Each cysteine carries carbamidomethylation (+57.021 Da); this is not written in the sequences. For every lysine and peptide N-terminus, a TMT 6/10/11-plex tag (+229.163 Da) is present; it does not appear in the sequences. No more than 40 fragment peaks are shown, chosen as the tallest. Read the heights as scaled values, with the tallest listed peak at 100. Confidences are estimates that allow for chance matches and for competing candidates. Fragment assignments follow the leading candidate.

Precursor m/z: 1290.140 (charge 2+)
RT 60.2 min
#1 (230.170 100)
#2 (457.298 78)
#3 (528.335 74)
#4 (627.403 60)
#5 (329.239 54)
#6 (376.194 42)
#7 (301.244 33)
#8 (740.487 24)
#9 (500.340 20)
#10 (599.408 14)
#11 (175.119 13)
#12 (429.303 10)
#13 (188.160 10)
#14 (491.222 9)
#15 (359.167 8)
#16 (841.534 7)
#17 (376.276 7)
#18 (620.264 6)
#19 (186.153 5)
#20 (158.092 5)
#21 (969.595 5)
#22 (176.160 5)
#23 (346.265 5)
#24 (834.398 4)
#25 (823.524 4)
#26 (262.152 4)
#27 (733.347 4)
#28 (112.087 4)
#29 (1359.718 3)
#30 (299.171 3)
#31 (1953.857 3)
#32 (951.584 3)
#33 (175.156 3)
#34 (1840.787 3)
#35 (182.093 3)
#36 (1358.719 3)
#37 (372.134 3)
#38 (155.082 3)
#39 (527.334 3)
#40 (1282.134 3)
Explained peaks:
y1 +R: 175.119
y2 +S: 262.152
y3 +N: 376.194
y4 +D: 491.222
y5 +E: 620.264
y6 +I: 733.347
y7 +T: 834.398
b1 +V: 329.239
b2 +Q: 457.298
b3 +A: 528.335
b4 +V: 627.403
b5 +I: 740.487
b6 +T: 841.534
b7 +Q: 969.595
b10 +MEE: 1358.719
y1-NH3: 158.092
y3-NH3: 359.167
b6-H2O: 823.524
b7-H2O: 951.584
a1: 301.244
a2: 429.303
a3: 500.340
a4: 599.408
internal QAV: 299.171
imm. R-NH3: 112.087
cleaved tag: 230.170
b10 isotope: 1359.718
Proposed sequence: VQAVITQMEEVCQTIEDNSR, 99%
Modifications: only the fixed ones
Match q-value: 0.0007
Source protein: Tripartite motif-containing protein 54 (Trim54, Q9ERP3)
Location: 188-207
Precursor neutral mass: 2578.265 Da
Stretches of unproven order: M8-E10, V11-Q13

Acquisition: The biological source of the sample is Mus musculus. Conditions of this sample: strain: C57BL/6 background; material: tibialis anterior muscle; health: mixed: healthy and Duchenne muscular dystrophy models; multiplexed genotypes: wild type, mdx, mdx52 (3 mice each); fraction: IEF fraction 17. Digestion: trypsin. MS/MS on Q Exactive, fragmentation by HCD.